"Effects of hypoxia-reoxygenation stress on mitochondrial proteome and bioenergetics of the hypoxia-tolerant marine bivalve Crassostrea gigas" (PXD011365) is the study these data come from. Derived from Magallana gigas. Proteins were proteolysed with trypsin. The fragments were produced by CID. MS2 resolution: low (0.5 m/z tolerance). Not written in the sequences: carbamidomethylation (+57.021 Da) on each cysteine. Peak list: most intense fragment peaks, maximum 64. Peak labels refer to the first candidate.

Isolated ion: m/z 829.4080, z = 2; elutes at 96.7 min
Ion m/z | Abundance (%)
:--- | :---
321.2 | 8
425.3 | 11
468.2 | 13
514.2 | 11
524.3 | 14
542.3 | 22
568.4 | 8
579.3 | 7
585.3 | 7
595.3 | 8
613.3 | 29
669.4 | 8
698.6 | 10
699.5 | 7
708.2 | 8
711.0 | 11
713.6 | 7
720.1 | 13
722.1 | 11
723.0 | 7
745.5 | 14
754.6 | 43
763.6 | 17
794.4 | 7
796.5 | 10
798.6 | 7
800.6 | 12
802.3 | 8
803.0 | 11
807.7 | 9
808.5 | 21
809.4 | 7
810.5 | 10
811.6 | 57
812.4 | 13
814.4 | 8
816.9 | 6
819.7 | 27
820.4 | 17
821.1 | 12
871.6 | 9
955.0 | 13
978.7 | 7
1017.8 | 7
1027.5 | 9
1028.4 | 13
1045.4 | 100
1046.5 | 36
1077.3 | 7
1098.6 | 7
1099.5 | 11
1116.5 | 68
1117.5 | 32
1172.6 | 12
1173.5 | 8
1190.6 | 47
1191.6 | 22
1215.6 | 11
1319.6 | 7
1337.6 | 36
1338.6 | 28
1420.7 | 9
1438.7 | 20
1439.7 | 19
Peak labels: 321.2 y3+; 425.3 b4-H2O+; 468.2 y4+; 514.2 a5+; 524.3 b5-H2O+; 542.3 b5+; 585.3 a6+; 595.3 b6-H2O+; 613.3 b6+; 669.4 b12++; 708.2 y13++; 720.1 b13++; 763.6 b14++; 802.3 y7-NH3+; 1027.5 y9-H2O+; 1028.4 y9-NH3+; 1045.4 y9+; 1046.5 y9+ 13C; 1098.6 y10-H2O+; 1099.5 y10-NH3+; 1116.5 y10+; 1117.5 y10+ 13C; 1172.6 b11-H2O+; 1173.5 b11-H2O+ 13C; 1190.6 b11+; 1191.6 b11+ 13C; 1215.6 y11+; 1319.6 b12-H2O+; 1337.6 b12+; 1338.6 b12+ 13C; 1420.7 b13-H2O+; 1438.7 b13+; 1439.7 b13+ 13C
Shortlist:
1. ELEAVAPEHTIFTSN [0.99]
Modified residues: none
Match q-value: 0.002
Order not shown by the fragments: E1-L2, E3-A4, P7-I11